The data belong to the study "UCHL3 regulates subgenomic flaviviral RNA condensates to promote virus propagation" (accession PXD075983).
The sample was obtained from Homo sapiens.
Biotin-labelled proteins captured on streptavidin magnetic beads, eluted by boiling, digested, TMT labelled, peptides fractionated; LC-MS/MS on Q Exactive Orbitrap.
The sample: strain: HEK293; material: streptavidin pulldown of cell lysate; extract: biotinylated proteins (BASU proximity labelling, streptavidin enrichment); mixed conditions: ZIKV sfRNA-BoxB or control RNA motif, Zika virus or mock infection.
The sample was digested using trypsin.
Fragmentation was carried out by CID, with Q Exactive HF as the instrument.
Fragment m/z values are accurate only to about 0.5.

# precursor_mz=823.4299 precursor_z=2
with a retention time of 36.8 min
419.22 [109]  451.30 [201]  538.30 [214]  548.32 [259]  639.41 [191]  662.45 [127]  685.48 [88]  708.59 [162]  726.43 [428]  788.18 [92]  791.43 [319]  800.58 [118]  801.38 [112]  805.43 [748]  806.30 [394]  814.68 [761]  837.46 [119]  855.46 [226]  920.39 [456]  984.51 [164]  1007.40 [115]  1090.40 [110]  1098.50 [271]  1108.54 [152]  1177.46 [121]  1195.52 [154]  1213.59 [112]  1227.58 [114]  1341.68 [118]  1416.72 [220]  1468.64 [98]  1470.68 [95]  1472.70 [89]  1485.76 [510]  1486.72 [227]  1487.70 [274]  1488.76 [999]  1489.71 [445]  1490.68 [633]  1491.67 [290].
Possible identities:
* [TMTpro]-NENEESTSK[TMTpro], probability 0.99
Mass error: +0.0 ppm
Share of listed intensity explained: 44%
Bond coverage: 8 of 8
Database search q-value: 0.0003
Taxon: Homo sapiens
Labelled peaks: b1 419.22, y1 451.30, y2 538.30, b2 548.32, y3 639.41, b3 662.45, y4 726.43, b4 791.43, precursor-H2O(2+) 814.68, y5-H2O 837.46, y5 855.46, b5 920.39, y6 984.51, b6 1007.40, b7-H2O 1090.40, y7 1098.50, b7 1108.54, b8-H2O 1177.46, b8 1195.52, y8 1227.58